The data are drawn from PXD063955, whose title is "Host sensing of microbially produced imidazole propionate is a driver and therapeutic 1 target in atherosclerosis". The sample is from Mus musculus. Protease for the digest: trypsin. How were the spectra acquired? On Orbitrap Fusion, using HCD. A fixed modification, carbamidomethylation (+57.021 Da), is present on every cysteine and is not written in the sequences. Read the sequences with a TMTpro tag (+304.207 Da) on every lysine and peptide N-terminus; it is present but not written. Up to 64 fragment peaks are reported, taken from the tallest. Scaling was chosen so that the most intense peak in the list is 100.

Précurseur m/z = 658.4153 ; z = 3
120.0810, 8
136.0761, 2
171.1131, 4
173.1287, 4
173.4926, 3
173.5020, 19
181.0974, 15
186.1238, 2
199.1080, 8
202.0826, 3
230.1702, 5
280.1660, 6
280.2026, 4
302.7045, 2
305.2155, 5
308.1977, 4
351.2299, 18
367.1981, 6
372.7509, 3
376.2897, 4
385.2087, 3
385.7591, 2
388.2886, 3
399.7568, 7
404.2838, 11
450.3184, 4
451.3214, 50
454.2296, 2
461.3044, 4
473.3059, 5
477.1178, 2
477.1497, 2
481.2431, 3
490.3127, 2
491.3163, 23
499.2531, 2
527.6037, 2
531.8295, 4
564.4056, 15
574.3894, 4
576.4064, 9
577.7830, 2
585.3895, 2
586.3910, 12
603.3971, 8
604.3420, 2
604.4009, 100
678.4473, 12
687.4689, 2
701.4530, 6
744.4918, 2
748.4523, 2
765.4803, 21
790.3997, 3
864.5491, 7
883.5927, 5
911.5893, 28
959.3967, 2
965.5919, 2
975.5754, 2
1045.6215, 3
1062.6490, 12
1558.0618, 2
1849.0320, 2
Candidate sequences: {"VSLPPIPTVSNIK": "99%"}
Chemical formula: C79[13C]14H159N17[15N]4O24
Bond coverage: 11 of 12
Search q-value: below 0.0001
Protein match: Ubiquitin-associated protein 1 (Ubap1, Q8BH48)
Location: 252-264
Stretches of unproven order: P5-I6
Ion assignments: 171.1131 -> int(PT-CO), 181.0974 -> int(PT-H2O), 199.1080 -> int(PT), 202.0826 -> int(SN), 305.2155 -> intact tag, 308.1977 -> int(LPP), 376.2897 -> a1, 385.2087 -> int(PTVS), 404.2838 -> b1, 451.3214 -> y1, 473.3059 -> b2-H2O, 491.3163 -> b2, 499.2531 -> int(PTVSN), 531.8295 -> y7^2, 564.4056 -> y2, 576.4064 -> a3, 586.3910 -> b3-H2O, 604.4009 -> b3, 678.4473 -> y3, 701.4530 -> b4, 748.4523 -> y4-NH3, 765.4803 -> y4, 864.5491 -> y5, 883.5927 -> a6, 911.5893 -> b6, 965.5919 -> y6, 1045.6215 -> y7-NH3, 1062.6490 -> y7